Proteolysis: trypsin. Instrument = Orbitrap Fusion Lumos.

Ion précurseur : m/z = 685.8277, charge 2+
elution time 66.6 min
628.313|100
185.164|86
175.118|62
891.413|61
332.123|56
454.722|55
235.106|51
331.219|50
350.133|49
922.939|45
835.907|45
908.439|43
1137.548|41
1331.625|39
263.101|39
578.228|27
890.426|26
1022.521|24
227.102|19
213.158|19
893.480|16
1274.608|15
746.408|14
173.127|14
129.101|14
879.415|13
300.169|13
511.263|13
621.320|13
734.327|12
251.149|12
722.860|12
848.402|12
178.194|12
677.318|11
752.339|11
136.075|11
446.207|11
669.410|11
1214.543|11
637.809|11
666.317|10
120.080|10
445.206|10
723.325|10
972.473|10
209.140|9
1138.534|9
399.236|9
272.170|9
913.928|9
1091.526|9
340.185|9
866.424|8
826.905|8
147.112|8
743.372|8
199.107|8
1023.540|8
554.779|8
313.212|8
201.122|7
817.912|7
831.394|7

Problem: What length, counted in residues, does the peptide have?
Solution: It has 11 residues.

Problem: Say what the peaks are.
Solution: 175.118 (y1) | 331.219 (y2) | 908.439 (y7) | 454.722 (y7^2) | 511.263 (y8^2) | 554.779 (y9^2) | 628.313 (y10^2) | 263.101 (b2) | 350.133 (b3) | 723.325 (y5-NH3) | 890.426 (y7-H2O) | 891.413 (y7-NH3) | 446.207 (y7-NH3^2) | 1091.526 (y9-NH3) | 332.123 (b3-H2O) | 445.206 (b4-H2O) | 235.106 (a2) | 677.318 (precursor-NH3^2) | 173.127 (internal-SL-CO) | 201.122 (internal-SL) | 578.228 (internal-PAYMD) | 734.327 (internal-PAYMDR) | 120.080 (imm(F)) | 136.075 (imm(Y))

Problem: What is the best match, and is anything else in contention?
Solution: DFSLPAYMDRR (0.99)

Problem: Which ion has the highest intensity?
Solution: The ion y10^2 accounts for m/z 628.313: the last 10 residues (FSLPAYMDRR), charge 2+.

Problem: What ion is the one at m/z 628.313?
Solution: For m/z 628.313, the assignment is y10^2: the last 10 residues (FSLPAYMDRR), charge 2+.